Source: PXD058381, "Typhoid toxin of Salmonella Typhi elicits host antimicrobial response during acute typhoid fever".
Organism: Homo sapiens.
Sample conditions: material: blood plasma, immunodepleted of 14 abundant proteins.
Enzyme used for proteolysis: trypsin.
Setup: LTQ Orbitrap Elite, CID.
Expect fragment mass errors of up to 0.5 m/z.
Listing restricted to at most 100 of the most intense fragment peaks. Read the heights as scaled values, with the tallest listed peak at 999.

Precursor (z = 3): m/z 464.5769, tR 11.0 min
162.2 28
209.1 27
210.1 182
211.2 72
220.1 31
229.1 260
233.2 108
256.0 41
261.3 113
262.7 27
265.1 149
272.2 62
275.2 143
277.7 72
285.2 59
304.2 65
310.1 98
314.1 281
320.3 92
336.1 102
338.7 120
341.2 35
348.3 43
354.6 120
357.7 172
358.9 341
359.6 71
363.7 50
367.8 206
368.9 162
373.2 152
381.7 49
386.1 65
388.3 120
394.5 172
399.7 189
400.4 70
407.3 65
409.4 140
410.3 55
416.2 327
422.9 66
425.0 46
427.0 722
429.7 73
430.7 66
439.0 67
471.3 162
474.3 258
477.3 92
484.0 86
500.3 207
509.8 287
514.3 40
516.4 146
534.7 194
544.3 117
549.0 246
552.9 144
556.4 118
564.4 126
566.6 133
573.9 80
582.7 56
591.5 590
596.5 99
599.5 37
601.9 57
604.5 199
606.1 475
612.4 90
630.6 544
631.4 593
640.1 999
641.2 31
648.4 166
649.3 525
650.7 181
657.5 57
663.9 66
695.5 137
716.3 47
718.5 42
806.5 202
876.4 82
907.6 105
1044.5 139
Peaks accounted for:
m/z 261.3: y(2)+ +NK
m/z 516.4: y(5)+ +AAI
m/z 630.6: y(6)+ +N
m/z 907.6: y(8)+ +NY
m/z 1044.5: y(9)+ +H
m/z 591.5: y(10)++ +H
m/z 640.1: y(11)++ +P
m/z 427.0: y(11)+++
m/z 348.3: b(3)+ +IPH
m/z 381.7: b(6)++ +HNY
m/z 876.4: b(7)+ +N
m/z 474.3: b(8)++ +A
m/z 509.8: b(9)++ +A
m/z 566.6: b(10)++ +I
m/z 416.2: b(11)+++ +N
m/z 320.3: a(3)+
Candidates:
1. IPHHNYNAAINK (prob. 99%)
Chemical formula: C62H94N20O17; Calculated mass: 1390.7106 Da; Bond coverage: 10 of 11; Order not fixed by the main ion series: N5-Y6